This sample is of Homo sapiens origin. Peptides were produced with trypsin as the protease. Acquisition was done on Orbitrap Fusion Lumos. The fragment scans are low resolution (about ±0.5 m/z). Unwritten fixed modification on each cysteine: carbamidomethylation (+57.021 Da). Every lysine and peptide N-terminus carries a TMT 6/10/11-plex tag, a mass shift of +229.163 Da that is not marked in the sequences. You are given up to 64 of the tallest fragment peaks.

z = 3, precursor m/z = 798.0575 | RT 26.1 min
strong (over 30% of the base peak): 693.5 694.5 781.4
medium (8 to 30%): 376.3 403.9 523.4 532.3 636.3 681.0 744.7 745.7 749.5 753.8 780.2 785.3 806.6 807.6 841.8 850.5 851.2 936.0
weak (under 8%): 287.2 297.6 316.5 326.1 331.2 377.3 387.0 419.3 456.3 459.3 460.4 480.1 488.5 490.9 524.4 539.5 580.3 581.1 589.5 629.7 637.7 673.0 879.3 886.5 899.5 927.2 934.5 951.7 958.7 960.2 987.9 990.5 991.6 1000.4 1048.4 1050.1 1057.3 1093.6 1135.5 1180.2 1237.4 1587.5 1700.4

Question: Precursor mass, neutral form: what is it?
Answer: Take the m/z, subtract 1.00728, multiply what remains by 3, and you get 2391.151 Da.

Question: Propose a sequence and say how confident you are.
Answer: {"SSGAGGGSGSGGSGS(ph)GGLIGLM(ox)K": 0.98}

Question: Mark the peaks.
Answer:
376.3: y1
377.3: y1 13C
403.9: y5 2+
523.4: y2
524.4: y2 13C
532.3: b4
580.3: y10-H3PO4 2+
589.5: b5
636.3: y3
673.0: y11 2+
693.5: y4
694.5: y4 13C
744.7: b18-H3PO4 2+
785.3: b18-H2O 2+ or b18-NH3 2+
806.6: y5
841.8: b19-H2O 2+ or b19-NH3 2+
850.5: b19 2+
886.5: b21-H3PO4 2+
934.5: b10
958.7: y7-H2O
960.2: b22-H3PO4 2+
991.6: b11
1048.4: b12
1135.5: b13

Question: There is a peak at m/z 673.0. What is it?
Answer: m/z 673.0 corresponds to y11 2+, i.e. the last 11 residues (SGSGGLIGLMK), charge 2+.

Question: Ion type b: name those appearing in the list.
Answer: b4, b5, b10, b11, b12, b13 and b19.